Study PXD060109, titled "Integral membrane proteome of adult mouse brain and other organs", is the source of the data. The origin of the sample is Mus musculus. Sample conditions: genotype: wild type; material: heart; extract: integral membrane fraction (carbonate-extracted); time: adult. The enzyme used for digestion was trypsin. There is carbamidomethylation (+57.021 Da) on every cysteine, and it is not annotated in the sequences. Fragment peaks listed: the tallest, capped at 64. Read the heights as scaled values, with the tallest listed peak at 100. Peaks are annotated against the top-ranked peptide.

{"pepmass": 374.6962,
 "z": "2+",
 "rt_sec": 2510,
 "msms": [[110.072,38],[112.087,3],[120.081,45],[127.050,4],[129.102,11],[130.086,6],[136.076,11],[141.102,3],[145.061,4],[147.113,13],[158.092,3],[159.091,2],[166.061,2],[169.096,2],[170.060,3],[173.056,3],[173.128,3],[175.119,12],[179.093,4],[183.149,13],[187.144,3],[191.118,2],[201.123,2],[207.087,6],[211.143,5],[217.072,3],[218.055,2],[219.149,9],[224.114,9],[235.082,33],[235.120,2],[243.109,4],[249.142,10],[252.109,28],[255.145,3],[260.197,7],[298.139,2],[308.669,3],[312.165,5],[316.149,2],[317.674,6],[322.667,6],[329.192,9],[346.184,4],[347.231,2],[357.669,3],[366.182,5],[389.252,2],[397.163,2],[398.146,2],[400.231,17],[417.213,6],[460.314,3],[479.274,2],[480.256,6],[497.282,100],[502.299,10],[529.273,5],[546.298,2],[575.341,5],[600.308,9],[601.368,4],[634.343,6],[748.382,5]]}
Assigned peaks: 175.119 is y_1 +R; 329.192 is y_3 +GP; 400.231 is y_4 +A; 497.282 is y_5 +P; 249.142 is y_5^2+; 634.343 is y_6 +H; 317.674 is y_6^2+; 252.109 is b_2 +NH; 158.092 is y_1-17; 255.145 is y_2-17; 312.165 is y_3-17; 480.256 is y_5-17; 235.082 is b_2-17; 224.114 is a_2; 366.182 is precursor-17^2+; 748.382 is precursor; 141.102 is int(PA-28); 169.096 is int(PA); 235.120 is int(HP); 110.072 is imm H; 112.087 is imm R-17
Call: NHPAGPR
Certainty: near certain, 99%
PTMs: none | Matched intensity: 56% | Cleavages seen: 5 of 6 | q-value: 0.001 | Protein match: Mitochondrial pyruvate carrier 2 (Mpc2, Q9D023) | Protein positions: 33-39 | Cleavage: one end was not made by the enzyme